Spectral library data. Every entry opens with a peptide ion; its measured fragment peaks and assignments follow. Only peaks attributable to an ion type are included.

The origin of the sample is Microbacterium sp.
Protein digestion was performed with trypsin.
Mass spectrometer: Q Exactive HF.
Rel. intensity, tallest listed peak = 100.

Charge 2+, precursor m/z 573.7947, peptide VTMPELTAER
86.097	5 (Imm-L/I),
102.055	1 (Imm-E),
104.053	70 (Imm-M),
173.128	19 (a2),
175.119	11 (y1),
183.113	27 (b2-H2O),
199.108	8 (internal PE-CO),
201.104	1 (internal MP-CO),
201.123	23 (b2),
227.102	15 (internal PE),
229.099	1 (internal MP),
304.163	3 (y2),
314.152	9 (b3-H2O),
340.187	4 (internal PEL),
358.143	2 (internal MPE),
375.198	3 (y3),
408.216	8 (y7^2),
476.245	11 (y4),
589.330	21 (y5),
718.373	14 (y6),
815.426	100 (y7),
946.465	22 (y8),
1047.509	6 (y9)
Conf.: near certain, 99%